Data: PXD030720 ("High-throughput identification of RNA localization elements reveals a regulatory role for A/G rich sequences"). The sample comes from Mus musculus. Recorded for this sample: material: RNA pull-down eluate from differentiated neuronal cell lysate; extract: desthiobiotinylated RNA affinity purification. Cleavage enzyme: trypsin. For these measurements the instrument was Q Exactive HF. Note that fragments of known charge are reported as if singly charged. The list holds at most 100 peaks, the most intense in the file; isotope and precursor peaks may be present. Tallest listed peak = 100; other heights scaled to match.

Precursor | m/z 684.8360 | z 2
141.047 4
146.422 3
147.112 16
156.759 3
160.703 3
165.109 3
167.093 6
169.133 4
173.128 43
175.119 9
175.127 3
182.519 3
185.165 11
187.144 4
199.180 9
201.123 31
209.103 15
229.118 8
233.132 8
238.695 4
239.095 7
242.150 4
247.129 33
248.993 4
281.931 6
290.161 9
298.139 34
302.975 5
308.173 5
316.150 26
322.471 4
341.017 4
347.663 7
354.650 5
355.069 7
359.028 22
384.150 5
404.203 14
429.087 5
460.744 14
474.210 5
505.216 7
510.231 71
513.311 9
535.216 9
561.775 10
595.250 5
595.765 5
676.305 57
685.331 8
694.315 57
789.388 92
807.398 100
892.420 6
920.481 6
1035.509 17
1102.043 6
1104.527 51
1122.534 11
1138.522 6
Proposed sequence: HAVSDPSILDSLD
ID confidence: very high, 99%
Other possibilities: none in contention
Theoretical neutral mass: 1367.6569 Da | Mass error: +0.4 ppm | Intensity explained: 71% | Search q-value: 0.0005 | Protein match: Eukaryotic translation initiation factor 2 subunit 1 (Eif2s1, Q6ZWX6) | Residues: 155-167 | Protein's organism: Mus musculus | Neutral mass: 1367.657 Da | Specificity: one end was not made by the enzyme | Order taken from the database: H1-A2, S4-D5, P6-S7, L12-D13
Peak labels: 247.129 -> y2, 209.103 -> b2, 308.173 -> b3, 510.231 -> b5, 694.315 -> b7, 347.663 -> b7²⁺, 807.398 -> b8, 404.203 -> b8²⁺, 920.481 -> b9, 460.744 -> b9²⁺, 1035.509 -> b10, 1122.534 -> b11, 561.775 -> b11²⁺, 229.118 -> y2-H2O, 316.150 -> y3-H2O, 290.161 -> b3-H2O, 676.305 -> b7-H2O, 789.388 -> b8-H2O, 1104.527 -> b11-H2O, 173.128 -> internal SI-CO, 201.123 -> internal SI